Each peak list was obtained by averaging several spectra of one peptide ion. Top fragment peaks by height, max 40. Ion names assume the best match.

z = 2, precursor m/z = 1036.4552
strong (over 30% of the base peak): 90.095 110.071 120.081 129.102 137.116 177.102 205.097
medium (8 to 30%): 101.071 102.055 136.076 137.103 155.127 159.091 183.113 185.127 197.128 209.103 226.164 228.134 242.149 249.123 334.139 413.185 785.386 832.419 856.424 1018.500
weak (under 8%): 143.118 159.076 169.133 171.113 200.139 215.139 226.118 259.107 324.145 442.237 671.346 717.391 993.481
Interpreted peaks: 205.10 b2, 334.14 b3, 177.10 a2, 102.06 imm(E), 110.07 imm(H), 120.08 imm(F), 159.09 imm(W)
Suggested sequence: GFEFGVF(+0.98)DWHANGTATDAK(+0.98) (60%); else other (40%)

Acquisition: Source organism: Escherichia coli. Fragmentation: HCD.